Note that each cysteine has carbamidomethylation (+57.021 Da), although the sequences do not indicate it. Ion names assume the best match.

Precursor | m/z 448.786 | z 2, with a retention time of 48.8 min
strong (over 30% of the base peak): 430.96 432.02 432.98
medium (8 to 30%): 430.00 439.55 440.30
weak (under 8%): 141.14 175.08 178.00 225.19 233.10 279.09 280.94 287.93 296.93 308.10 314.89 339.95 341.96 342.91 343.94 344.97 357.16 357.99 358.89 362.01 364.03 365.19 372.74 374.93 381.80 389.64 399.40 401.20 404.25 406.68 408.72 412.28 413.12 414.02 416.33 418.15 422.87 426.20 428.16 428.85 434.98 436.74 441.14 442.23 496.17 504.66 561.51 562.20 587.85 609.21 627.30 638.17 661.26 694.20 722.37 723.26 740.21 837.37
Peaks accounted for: 175.08 y1, 401.20 y3, 627.30 y5, 496.17 b4, 439.55 p-H2O++
Match: RIPEIIR (weak, 45%) or RIPELIR (weak, 45%)
Mass alone cannot separate the I and L versions.

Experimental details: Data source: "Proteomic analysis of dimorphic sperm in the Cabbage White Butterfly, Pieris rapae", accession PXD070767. The sample comes from Pieris rapae rapae. Digestion enzyme: trypsin. Fragmentation: CID; instrument: Orbitrap Fusion Lumos. Low-resolution MS/MS; allow 0.5 m/z on fragment masses.